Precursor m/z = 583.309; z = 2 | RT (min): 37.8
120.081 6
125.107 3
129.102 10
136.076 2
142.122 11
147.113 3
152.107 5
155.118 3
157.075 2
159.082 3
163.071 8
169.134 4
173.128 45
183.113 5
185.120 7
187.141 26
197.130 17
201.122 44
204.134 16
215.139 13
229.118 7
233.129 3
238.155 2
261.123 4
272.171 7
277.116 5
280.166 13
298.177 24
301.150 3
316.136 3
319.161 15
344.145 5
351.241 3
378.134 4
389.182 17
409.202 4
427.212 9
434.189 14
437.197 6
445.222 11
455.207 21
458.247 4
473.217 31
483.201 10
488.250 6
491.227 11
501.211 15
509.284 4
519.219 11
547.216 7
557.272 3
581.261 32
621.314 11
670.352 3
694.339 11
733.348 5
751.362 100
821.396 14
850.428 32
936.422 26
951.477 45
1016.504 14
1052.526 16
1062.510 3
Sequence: LTTVGLFDDGK [0.99]
PTMs: none
Explained intensity: 58%
Cleavages seen: 10 of 10
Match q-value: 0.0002
Neutral mass: 1164.603 Da
Fragment annotation:
- 751.362: y7
- 951.477: y9
- 173.128: TV-CO internal
- 201.122: TV internal
- 850.428: y8
- 581.261: y5
- 187.141: a2
- 298.177: b3-H2O
- 197.130: b2-H2O
- 1052.526: y10
- 204.134: y2
- 319.161: y3
- 434.189: y4
- 215.139: b2
- 694.339: y6
- 129.102: y1-H2O
- 120.081: immonium F
- 183.113: TV-H2O internal
- 733.348: y7-H2O
- 301.150: y3-H2O
- 147.113: y1

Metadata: Proteolysis was carried out with trypsin.